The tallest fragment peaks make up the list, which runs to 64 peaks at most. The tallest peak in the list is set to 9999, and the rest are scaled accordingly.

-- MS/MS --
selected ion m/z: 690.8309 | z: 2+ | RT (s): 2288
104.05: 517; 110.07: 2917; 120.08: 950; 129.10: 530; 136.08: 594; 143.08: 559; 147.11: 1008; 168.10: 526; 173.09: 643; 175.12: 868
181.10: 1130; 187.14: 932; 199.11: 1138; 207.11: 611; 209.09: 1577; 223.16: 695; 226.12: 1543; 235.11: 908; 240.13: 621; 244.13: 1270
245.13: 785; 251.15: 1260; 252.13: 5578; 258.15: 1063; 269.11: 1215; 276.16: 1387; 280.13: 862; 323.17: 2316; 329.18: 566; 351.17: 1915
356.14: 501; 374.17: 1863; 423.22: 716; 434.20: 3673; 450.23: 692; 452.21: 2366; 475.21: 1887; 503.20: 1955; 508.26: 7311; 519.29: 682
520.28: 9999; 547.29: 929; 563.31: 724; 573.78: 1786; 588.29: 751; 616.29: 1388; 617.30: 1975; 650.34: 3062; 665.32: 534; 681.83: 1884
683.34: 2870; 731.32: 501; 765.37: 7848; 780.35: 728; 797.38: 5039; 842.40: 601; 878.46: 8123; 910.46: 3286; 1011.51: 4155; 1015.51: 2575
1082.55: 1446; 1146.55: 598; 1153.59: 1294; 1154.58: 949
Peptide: FSMHLDSLSSTR
Conf.: 99%
Error: -2.2 ppm
Cleavages seen: 9 of 11
Precursor neutral mass: 1379.647 Da
Fragment annotation:
104.05 immonium M
110.07 immonium H
120.08 immonium F
175.12 y1
207.11 a2
235.11 b2
356.14 SMH internal
450.23 y4
475.21 a4
503.20 b4
508.26 y9 2+
563.31 y5
573.78 y10 2+
588.29 a5
616.29 b5
617.30 y11 2+
650.34 y6
681.83 precursor-H2O 2+
731.32 b6
765.37 y7
878.46 y8
1015.51 y9
1146.55 y10

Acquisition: Recorded for this sample: run type: standard. MS2 fragmentation method: HCD. The peptides are synthetic standards.